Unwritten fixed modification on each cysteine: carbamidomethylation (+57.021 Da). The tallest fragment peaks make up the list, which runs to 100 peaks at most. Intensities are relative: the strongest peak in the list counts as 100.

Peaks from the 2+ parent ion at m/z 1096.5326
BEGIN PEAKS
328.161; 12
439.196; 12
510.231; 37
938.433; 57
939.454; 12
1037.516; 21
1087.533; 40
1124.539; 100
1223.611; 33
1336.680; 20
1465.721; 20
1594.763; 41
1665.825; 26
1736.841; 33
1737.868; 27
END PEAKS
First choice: QGAAQAAEELVSVGAEDFMLR, very high, 99%
Modified residues: none
Theoretical neutral mass: 2191.0579 Da
Precursor mass error: -3.3 ppm
Cleavages seen: 10 of 20
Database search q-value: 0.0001
From protein: Glutamyl-tRNA reductase (hemA, Q88PW6)
Neutral mass: 2191.051 Da
Residues whose order the peaks leave open: Q1-A4, G14-R21
Peak assignments: b4 328.161 | b5-NH3 439.196 | b6-NH3 510.231 | y8 938.433 | y9 1037.516 | prec-H2O++ 1087.533 | y10 1124.539 | y11 1223.611 | y12 1336.680 | y13 1465.721 | y14 1594.763 | y15 1665.825 | y16 1736.841

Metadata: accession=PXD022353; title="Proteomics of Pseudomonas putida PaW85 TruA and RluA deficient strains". Organism: Pseudomonas putida KT2440. Recorded for this sample: strain: PaW85 (KT2440 isogenic); material: whole cells; genotype: rluA deletion; medium: M9 glucose + casamino acids; time: mid-log phase. Proteolytic enzyme: trypsin. Instrument of acquisition: LTQ Orbitrap XL.